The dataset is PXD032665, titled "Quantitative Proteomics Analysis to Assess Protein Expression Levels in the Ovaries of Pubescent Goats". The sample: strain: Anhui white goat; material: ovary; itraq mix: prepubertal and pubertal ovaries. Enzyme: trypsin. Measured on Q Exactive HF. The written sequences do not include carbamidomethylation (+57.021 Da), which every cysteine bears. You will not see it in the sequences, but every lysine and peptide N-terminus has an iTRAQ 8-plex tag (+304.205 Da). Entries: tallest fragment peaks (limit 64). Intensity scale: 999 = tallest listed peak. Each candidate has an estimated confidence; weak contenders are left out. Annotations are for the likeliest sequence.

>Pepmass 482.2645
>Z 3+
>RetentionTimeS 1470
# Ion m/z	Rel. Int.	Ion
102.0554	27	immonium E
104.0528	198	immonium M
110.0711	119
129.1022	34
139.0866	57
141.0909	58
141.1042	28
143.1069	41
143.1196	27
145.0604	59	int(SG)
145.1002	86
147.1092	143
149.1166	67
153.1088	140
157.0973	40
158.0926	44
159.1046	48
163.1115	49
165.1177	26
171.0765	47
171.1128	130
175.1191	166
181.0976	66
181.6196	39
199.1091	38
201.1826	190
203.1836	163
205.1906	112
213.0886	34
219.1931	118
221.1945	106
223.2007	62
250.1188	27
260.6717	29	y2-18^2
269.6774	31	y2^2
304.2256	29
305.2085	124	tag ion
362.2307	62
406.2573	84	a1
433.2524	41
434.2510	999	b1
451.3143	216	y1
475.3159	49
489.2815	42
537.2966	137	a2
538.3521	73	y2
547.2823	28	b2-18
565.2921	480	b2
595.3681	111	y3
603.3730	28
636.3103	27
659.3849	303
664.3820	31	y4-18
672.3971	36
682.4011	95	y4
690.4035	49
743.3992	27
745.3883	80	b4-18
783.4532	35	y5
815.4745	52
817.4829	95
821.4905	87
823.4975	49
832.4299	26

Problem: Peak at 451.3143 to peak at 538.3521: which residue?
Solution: A gap of 87.0378 fits serine (S), residue mass 87.0320.

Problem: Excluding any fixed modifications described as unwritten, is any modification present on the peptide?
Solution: No.

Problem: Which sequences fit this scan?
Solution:
1) EMPTSGSK | confident, 99%

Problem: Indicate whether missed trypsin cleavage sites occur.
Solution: Missed cleavages: none.

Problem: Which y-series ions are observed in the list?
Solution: y1, y2, y3, y4 and y5.